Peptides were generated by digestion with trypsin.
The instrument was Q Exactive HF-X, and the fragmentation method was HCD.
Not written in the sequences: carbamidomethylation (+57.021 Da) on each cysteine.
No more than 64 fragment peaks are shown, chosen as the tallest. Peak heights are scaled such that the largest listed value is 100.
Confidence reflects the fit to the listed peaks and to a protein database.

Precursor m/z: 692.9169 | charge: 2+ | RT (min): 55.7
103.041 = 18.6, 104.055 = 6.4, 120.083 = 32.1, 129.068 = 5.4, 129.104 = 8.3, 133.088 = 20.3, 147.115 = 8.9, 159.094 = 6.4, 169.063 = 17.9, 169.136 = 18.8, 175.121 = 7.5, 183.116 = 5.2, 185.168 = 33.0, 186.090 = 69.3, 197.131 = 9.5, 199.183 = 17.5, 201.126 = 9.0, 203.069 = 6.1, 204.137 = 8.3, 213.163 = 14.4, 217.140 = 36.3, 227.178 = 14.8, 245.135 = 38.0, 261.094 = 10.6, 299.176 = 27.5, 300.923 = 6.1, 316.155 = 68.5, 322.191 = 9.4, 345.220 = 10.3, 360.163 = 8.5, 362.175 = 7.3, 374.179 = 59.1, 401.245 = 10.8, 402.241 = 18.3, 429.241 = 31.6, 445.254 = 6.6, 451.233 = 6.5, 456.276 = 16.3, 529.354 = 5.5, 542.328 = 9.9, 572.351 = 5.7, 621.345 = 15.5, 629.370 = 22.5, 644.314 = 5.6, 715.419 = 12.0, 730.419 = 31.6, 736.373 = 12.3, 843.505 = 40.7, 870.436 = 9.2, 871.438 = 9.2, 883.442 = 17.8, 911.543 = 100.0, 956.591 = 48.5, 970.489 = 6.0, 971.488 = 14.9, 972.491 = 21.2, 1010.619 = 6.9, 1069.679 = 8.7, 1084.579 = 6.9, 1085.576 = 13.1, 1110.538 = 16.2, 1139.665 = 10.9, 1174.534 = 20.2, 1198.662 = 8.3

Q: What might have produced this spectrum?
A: {"SDLIILTGGLGPTK": "confident"}

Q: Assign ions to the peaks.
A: y1 at 147.115, y3 at 345.220, y4 at 402.241, y6 at 572.351, y7 at 629.370, y8 at 730.419, y9 at 843.505, y10 at 956.591, y11 at 1069.679, b2 at 203.069, b3 at 316.155, b4 at 429.241, b5 at 542.328, y1-18 at 129.104, a4 at 401.245
Another precursor seems to contribute: VLGSM[Oxidation]FDGIEFR [z=2] - y1 at 175.121, b2 at 213.163, y2 at 322.191, y3 at 451.233, y5 at 621.345, y6 at 736.373, y7 at 883.442, y10 at 1174.534